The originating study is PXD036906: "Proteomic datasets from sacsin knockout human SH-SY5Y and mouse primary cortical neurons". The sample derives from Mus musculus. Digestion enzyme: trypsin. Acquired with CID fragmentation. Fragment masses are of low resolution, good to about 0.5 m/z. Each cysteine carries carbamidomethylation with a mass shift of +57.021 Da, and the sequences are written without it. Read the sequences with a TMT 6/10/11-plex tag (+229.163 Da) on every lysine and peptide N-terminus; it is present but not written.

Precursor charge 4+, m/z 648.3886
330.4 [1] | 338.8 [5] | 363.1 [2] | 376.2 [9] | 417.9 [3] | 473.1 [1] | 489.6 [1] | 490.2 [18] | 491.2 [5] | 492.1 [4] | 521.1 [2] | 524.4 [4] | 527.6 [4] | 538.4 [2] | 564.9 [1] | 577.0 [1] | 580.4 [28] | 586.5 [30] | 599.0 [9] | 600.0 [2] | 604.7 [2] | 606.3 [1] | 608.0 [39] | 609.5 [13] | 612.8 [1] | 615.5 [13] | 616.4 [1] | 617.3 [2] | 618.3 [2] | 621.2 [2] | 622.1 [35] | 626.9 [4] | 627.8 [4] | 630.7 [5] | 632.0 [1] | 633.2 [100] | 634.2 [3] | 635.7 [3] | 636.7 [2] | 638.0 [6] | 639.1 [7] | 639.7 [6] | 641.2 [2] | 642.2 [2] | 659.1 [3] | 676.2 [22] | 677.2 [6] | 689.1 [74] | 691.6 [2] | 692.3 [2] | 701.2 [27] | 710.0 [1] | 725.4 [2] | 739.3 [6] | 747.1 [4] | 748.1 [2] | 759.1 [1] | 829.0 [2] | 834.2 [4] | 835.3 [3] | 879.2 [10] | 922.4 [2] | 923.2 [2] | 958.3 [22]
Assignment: KLGPISPPQPPSVSAWNK
Estimated confidence: 0.90
Elemental formula: C112[13C]12H199N26[15N]3O30
Theoretical neutral mass: 2589.5251 Da
Precursor error: +0.1 ppm
Backbone bonds with an ion: 5 of 17
Organism: Mus musculus
Neutral mass: 2589.525 Da
Assigned peaks:
689.1 b9++
608.0 y9++
958.3 b15++
676.2 y3
490.2 y2
879.2 b13++
599.0 y9-H2O++
376.2 y1
677.2 y3 iso1
491.2 y2 iso1
338.8 y3++
417.9 y5++